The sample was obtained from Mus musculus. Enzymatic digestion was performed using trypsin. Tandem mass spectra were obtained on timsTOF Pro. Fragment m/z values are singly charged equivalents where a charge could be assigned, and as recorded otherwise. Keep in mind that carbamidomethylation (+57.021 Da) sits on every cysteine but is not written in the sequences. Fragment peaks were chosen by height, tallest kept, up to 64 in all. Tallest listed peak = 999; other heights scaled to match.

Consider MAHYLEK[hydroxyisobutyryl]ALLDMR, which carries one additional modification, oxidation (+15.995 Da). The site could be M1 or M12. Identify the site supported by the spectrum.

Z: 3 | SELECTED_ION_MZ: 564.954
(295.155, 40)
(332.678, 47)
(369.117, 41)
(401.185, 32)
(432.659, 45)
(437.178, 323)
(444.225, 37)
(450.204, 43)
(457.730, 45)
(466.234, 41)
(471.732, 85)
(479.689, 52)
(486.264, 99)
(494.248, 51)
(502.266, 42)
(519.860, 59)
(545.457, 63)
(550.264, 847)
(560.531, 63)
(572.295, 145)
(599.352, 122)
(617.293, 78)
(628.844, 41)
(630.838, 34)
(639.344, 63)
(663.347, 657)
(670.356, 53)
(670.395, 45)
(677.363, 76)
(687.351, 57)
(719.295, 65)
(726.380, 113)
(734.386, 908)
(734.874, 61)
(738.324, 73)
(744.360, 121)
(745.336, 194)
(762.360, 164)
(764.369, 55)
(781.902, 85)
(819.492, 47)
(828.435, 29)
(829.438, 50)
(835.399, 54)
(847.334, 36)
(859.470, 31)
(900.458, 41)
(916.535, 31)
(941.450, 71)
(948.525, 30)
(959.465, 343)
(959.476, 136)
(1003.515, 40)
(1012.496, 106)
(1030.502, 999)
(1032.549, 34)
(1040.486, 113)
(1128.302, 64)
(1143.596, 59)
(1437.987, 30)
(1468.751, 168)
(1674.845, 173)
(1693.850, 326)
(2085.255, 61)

The site of modification is M12; the peptide is MAHYLEK[hydroxyisobutyryl]ALLDM[Oxidation]R. M12 fits y4 at 550.264, y6 at 734.386 and b8 at 1030.502; the alternative, M1, fails to.

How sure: 0.90
Peak annotations:
1030.502: b8
734.386: y6
550.264: y4
663.347: y5
959.465: b7
437.178: y3
745.336: b6
572.295: b9++
599.352: y5-CH4SO
1012.496: b8-H2O
486.264: y4-CH4SO
471.732: b7-NH3++
677.363: y10++
941.450: b7-H2O
1143.596: b9
628.844: b10++
948.525: y7